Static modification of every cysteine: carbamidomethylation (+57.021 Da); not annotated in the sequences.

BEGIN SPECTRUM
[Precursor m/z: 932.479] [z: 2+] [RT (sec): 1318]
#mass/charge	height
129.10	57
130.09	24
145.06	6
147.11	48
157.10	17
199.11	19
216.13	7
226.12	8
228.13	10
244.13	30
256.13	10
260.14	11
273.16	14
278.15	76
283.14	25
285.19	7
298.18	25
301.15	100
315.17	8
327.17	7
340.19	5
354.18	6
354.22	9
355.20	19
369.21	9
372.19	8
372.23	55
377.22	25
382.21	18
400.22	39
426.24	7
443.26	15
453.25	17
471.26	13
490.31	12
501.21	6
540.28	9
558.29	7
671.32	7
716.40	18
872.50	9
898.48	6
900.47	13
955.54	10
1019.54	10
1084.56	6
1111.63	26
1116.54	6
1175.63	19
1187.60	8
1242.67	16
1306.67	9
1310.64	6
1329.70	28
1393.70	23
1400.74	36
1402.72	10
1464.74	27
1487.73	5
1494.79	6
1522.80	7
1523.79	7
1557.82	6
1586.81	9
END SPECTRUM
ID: SGVGVASMGVM(ox)RPELVMK, 99%
Modified residues: oxidation on M11 | Theoretical neutral mass: 1862.9416 Da | Intensity explained: 84% | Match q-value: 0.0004
Ions assigned:
y1-H2O 129.10
y1-NH3 130.09
b2 145.06
y1 147.11
internal GV 157.10
a3 216.13
b3-H2O 226.12
internal GVA 228.13
b3 244.13
y2-H2O 260.14
a4 273.16
y2 278.15
b4-H2O 283.14
b4 301.15
internal GVAS 315.17
internal PEL 340.19
a5 372.23
y3 377.22
b5-H2O 382.21
b5 400.22
a6 443.26
b6-H2O 453.25
b6 471.26
y4 490.31
b7-H2O 540.28
b7 558.29
b8-H2O 671.32
y6 716.40
y7 872.50
prec-CH4SO++ 900.47
y8-CH4SO 955.54
y8 1019.54
b12-CH4SO 1084.56
y10-CH4SO 1111.63
y10 1175.63
y11-CH4SO 1242.67
y11 1306.67
y12-CH4SO 1329.70
y12 1393.70
y13-CH4SO 1400.74
y13 1464.74
b15 1487.73
b16-CH4SO 1522.80
b16-CH4SO iso1 1523.79
b16 1586.81

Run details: The sample was digested using trypsin. MS used: Q Exactive.